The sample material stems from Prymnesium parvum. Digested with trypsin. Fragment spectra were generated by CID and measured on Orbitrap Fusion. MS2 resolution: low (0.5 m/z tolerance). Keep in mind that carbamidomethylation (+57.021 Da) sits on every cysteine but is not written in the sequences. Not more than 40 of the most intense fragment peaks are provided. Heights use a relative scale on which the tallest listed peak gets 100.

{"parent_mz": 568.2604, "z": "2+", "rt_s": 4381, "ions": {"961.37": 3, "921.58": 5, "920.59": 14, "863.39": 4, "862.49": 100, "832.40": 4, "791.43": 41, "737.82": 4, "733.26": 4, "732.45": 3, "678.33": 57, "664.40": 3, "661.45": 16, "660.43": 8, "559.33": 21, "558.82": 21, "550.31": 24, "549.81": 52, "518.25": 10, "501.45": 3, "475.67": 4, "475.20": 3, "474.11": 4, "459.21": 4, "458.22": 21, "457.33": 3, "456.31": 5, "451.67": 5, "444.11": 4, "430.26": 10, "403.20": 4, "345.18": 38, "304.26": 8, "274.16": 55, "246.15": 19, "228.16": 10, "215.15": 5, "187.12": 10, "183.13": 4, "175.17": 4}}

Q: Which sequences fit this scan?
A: SWAICDVER (prob. 99%)

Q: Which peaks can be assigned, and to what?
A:
  862.49 y_7
  678.33 y_5
  274.16 b_2
  791.43 y_6
  345.18 b_3
  559.33 prec-18(2+)
  458.22 b_4
  246.15 a_2
  430.26 a_4
  518.25 y_4
  304.26 y_2
  733.26 b_6
  832.40 b_7
  175.17 y_1
  403.20 y_3
  863.39 y_7 iso1
  459.21 b_4 iso1
  961.37 b_8

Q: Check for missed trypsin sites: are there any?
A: None present.

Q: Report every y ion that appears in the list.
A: y1, y2, y3, y4, y5, y6 and y7.

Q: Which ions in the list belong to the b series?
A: b2, b3, b4, b6, b7 and b8.

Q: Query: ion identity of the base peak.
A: m/z 862.49 represents y_7, namely the last 7 residues (AICDVER), charge 1+.